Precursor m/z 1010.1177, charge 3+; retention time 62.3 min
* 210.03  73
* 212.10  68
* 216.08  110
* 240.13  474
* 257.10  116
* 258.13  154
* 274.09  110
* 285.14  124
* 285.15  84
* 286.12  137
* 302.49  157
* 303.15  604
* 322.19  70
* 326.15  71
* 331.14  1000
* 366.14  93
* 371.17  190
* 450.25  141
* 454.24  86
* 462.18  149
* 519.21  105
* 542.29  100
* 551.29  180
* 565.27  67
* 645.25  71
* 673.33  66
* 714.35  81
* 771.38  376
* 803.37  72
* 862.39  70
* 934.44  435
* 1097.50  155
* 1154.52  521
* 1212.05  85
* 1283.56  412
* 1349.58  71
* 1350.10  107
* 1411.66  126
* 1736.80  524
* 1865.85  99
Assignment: [Carbamidomethyl]-LC[Carbamidomethyl]MGSGLNLC[Carbamidomethyl]EPNNKEGYYGYTGAFR, 0.90
Calculated mass: 3027.3313 Da | Intensity explained: 70% | Cleavages seen: 16 of 25 | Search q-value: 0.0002 | Source protein: Serotransferrin (TF, P02787) | Location: 516-541 | Precursor neutral mass: 3027.331 Da | Order not fixed by the main ion series: L1-C2, G6-C10, P12-N14, G23-A24, F25-R26
Matched peaks: internal PN = 212.10, internal GLN = 285.15, a2 = 303.15, y2 = 322.19, internal PNN = 326.15, b2 = 331.14, y4 = 450.25, internal PNNK = 454.24, b3 = 462.18, b4 = 519.21, y5 = 551.29, b6-H2O = 645.25, y6 = 714.35, y7 = 771.38, y8 = 934.44, y9 = 1097.50, y10 = 1154.52, y21(2+) = 1212.05, y11 = 1283.56, y12 = 1411.66, y15 = 1736.80, y16 = 1865.85

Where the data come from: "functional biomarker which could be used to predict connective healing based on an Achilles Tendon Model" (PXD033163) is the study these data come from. organism=Homo sapiens. Sample conditions: material: Achilles tendon biopsy; clinical group: acute Achilles tendon rupture; method: C18 nanoLC, Q Exactive HF, data-dependent HCD. Proteins were subjected to digestion with trypsin. The data were collected using HCD fragmentation.